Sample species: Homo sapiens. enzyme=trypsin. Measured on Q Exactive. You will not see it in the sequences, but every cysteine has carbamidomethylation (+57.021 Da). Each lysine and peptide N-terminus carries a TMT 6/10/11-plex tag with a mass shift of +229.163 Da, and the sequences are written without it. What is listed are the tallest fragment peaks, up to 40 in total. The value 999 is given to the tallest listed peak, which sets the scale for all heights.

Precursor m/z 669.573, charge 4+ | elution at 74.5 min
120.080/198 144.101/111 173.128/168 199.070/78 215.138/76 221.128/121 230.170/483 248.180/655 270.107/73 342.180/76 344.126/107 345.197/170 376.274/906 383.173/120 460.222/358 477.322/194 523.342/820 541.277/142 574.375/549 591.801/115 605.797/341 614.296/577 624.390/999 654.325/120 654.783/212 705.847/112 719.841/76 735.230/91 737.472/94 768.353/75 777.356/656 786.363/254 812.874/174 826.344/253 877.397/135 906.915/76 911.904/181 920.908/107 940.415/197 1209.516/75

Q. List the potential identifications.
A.
- DDAT(ph)PVRDEPMDAESITFK	confident, 99%

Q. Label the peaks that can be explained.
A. 120.08 (imm(F)); 215.14 (int(IT)); 230.17 (intact tag); 344.13 (int(PMD)); 345.20 (b1); 376.27 (y1); 460.22 (b2); 523.34 (y2); 541.28 (b8-H3PO4 2+); 605.80 (b9-H3PO4 2+); 614.30 (b4-H3PO4); 624.39 (y3); 654.33 (b10-H3PO4 2+); 654.78 (b9 2+); 719.84 (b11-H3PO4 2+); 737.47 (y4); 777.36 (b12-H3PO4 2+); 812.87 (b13-H3PO4 2+); 826.34 (b12 2+); 877.40 (b14-H3PO4 2+); 920.91 (b15-H3PO4 2+)

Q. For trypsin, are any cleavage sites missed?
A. 1, namely after R7.

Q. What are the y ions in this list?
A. y1, y2, y3 and y4.

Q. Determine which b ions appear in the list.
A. b1, b2, b9 and b12.